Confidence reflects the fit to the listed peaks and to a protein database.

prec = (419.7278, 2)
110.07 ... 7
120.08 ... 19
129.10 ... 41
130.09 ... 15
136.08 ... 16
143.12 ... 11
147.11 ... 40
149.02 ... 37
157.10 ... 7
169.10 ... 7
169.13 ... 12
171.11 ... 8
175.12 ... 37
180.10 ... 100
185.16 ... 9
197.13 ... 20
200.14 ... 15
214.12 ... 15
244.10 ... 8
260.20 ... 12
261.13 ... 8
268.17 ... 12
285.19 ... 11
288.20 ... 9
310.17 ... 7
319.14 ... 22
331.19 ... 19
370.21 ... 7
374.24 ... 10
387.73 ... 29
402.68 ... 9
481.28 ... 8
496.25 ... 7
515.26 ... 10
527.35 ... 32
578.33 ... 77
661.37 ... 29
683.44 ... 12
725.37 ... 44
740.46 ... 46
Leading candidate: LM(ox)GFNIK 99%
Formula: C38H63N9O10S
Error: -1.0 ppm
Share of listed intensity explained: 45%
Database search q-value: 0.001
Residues whose order the peaks leave open: G3-F4
Marked peaks:
| m/z | ion |
|---|---|
| 120.08 | immonium F |
| 129.10 | y1-18 |
| 130.09 | y1-17 |
| 147.11 | y1 |
| 197.13 | b2-64 |
| 260.20 | y2 |
| 261.13 | b2 |
| 319.14 | internal-GFN |
| 374.24 | y3 |
| 387.73 | p-64^2 |
| 515.26 | b5-64 |
| 578.33 | y5 |
| 661.37 | y6-64 |
| 725.37 | y6 |
Another precursor seems to contribute: VGGVPAVLK (2+, m/z 420.27): b2 157.10, b3 214.12, b6 481.28, y5 527.35, y7 683.44, y8 740.46

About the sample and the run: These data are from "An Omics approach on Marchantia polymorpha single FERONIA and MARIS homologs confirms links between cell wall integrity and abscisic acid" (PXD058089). Sample species: Marchantia polymorpha. Experimental condition: run type: fraction series; material: thallus with rhizoids; pooled conditions: Tak-1, Tak-2, Mpfer-1, Mpmri-1; extract: strong cation exchange fractionation; fraction: SCX fraction 7. Cleaved with trypsin. The spectra come from Q Exactive Plus, and fragmentation was by HCD.